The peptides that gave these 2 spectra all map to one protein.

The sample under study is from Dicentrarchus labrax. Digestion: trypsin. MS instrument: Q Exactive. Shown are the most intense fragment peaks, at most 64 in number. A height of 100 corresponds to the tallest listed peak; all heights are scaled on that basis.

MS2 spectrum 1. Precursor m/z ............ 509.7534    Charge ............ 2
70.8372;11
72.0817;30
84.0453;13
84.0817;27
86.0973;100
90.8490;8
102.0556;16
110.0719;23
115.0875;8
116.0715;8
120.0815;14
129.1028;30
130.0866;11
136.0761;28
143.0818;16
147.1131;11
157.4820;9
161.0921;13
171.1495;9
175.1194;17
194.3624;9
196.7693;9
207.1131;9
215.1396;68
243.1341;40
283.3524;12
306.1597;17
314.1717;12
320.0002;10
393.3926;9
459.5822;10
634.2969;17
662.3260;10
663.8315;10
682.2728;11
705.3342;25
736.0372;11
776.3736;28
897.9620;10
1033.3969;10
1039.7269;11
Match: LEAAAQEMR (0.99)
Matched peaks:
175.1194	y1
306.1597	y2
634.2969	y5
705.3342	y6
776.3736	y7
243.1341	b2
314.1717	b3
215.1396	a2
115.0875	AA-28 internal
143.0818	AA internal
84.0453	immonium E-18
86.0973	immonium L/I
102.0556	immonium E

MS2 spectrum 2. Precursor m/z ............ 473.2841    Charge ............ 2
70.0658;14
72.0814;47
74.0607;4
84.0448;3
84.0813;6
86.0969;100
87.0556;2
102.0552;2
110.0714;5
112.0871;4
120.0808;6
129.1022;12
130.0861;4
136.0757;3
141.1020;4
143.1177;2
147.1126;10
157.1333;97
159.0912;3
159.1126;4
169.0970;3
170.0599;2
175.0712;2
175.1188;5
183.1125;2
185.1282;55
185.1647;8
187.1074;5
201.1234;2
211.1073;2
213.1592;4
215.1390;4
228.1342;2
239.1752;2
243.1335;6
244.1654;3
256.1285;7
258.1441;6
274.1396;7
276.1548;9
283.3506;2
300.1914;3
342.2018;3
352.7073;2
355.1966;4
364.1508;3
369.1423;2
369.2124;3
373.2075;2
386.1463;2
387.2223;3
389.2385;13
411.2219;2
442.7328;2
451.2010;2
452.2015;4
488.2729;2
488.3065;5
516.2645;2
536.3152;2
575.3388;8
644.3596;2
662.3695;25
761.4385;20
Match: ALVSSVLEK (0.99)
Matched peaks:
147.1126	y1
276.1548	y2
389.2385	y3
488.3065	y4
575.3388	y5
662.3695	y6
761.4385	y7
185.1282	b2
129.1022	y1-18
130.0861	y1-17
258.1441	y2-18
644.3596	y6-18
157.1333	a2
159.1126	VS-28 internal
169.0970	VS-18 internal
175.0712	SS internal
185.1647	LV-28 internal
187.1074	VS internal
213.1592	LV internal
215.1390	LE-28 internal
243.1335	LE internal
256.1285	VSS-18 internal
274.1396	VSS internal
300.1914	LVS internal
342.2018	VLE internal
373.2075	VSSV internal
387.2223	LVSS internal
72.0814	immonium V
84.0448	immonium E-18
84.0813	immonium K-17
86.0969	immonium L/I
102.0552	immonium E

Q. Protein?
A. Peroxisomal trans-2-enoyl-CoA reductase (A0A8C4II00).

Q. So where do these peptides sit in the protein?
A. LEAAAQEMR (57-65), ALVSSVLEK (91-99).

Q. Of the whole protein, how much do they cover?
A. The sequence coverage is 18 of 304 residues, equal to 6%.